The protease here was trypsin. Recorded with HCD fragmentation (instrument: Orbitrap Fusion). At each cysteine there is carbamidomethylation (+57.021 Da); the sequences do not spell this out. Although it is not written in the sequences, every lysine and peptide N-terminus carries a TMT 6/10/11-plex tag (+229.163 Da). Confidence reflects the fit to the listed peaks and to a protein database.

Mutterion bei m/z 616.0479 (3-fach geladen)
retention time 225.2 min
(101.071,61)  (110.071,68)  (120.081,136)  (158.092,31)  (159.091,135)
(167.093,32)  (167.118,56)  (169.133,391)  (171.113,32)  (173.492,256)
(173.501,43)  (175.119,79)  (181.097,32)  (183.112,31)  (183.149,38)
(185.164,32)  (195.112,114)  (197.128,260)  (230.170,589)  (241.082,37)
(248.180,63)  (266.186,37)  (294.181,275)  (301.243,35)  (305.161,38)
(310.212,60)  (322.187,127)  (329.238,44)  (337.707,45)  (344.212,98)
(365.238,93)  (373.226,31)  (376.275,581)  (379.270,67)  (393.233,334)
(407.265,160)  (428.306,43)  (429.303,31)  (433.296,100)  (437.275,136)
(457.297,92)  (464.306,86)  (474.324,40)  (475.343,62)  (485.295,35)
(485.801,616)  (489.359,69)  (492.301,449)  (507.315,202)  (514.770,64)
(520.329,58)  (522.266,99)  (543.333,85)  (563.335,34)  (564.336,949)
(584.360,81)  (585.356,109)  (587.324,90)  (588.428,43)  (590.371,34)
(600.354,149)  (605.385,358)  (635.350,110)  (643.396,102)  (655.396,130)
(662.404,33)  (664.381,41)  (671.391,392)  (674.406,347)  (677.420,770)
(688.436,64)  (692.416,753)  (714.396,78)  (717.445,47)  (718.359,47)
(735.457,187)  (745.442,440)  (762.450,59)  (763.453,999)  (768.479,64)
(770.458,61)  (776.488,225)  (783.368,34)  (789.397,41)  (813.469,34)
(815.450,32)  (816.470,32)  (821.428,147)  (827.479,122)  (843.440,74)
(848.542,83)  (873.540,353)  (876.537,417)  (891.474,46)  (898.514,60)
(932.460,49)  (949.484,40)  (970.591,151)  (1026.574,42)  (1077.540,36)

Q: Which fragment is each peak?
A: 167.118 = internal PP-CO; 169.133 = internal PV-CO; 171.113 = internal LG; 195.112 = internal PP; 197.128 = internal PV; 230.170 = cleaved tag; 294.181 = internal PPV; 310.212 = internal PVL; 365.238 = a1; 376.275 = y1; 393.233 = b1; 407.265 = internal IPPV; 437.275 = y6++; 464.306 = a2; 485.801 = y7++; 492.301 = b2; 507.315 = y2; 564.336 = y3; 605.385 = b3; 674.406 = b4-H2O; 677.420 = y4; 692.416 = b4; 735.457 = a5; 745.442 = b5-H2O; 763.453 = b5; 776.488 = y5; 848.542 = a6; 873.540 = y6; 876.537 = b6; 970.591 = y7

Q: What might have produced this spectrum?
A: YVISAIPPVLGMK 0.99

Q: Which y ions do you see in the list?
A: y1, y2, y3, y4, y5, y6 and y7.

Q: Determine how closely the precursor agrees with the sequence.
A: Calculated m/z: 616.0474; error: +0.8 ppm.